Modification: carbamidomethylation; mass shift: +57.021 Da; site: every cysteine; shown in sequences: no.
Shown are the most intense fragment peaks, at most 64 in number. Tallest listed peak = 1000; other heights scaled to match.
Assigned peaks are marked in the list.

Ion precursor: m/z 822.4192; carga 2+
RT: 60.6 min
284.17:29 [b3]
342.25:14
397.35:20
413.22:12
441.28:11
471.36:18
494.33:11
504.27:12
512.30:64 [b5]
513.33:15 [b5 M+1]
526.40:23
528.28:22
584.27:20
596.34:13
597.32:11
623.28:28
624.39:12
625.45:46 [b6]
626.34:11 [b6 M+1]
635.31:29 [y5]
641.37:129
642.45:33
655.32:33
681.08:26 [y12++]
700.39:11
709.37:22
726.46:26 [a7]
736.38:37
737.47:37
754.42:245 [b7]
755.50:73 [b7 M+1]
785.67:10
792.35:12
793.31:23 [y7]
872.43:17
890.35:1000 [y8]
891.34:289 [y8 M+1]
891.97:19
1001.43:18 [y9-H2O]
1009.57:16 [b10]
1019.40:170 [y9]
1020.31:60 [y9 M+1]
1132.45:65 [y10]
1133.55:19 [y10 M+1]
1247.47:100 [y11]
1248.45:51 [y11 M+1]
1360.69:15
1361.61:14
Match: AVLIDLEPGTMDS(fo)VR (0.80)

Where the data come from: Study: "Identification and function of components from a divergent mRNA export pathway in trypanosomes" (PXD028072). Source organism: Trypanosoma cruzi Dm28c. Conditions of this sample: strain: Dm28c; treatment: pull-down bait TcSub2. The protease here was trypsin. Recorded on LTQ Orbitrap XL ETD. Fragments were measured at unit resolution, so match them within 0.5 m/z.